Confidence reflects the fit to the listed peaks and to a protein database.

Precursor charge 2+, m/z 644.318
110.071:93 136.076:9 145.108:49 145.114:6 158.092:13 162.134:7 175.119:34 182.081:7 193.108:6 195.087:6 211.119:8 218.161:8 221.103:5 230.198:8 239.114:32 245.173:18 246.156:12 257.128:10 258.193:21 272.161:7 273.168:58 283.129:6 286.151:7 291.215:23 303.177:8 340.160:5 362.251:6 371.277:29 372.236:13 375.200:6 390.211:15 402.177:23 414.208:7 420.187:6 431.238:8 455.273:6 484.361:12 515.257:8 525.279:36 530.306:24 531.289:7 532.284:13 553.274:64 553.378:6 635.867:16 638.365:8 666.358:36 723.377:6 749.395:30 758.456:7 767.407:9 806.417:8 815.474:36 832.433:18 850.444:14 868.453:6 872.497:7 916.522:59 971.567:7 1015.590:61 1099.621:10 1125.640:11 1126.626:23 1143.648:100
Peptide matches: {"(itraq4)-TSGYLTTHTY": "99%"}
Modifications: an iTRAQ 4-plex tag on the N-terminus | Matched intensity: 36% | Cleavages seen: 8 of 9 | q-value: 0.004 | Neutral mass: 1286.621 Da | Peptide ends: one end was not made by the enzyme
Peaks accounted for: y1+ 182.081; y2+ 283.129; y3+ 420.187; b1+ 246.156; b3+ 390.211; b4+ 553.274; b5+ 666.358; b6+ 767.407; b7+ 868.453; y3-H2O+ 402.177; b6-H2O+ 749.395; b7-H2O+ 850.444; a1+ 218.161; a4+ 525.279; a5+ 638.365; internal-TTH 340.160; immonium H 110.071; immonium Y 136.076; tag ion 145.108

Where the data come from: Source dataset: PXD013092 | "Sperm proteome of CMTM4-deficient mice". Derived from Mus musculus. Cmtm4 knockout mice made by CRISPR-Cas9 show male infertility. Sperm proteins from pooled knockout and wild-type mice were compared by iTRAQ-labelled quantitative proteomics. Sample details: material: sperm; itraq mix: Cmtm4 knockout and wild type. enzyme=trypsin. Instrument of acquisition: Q Exactive.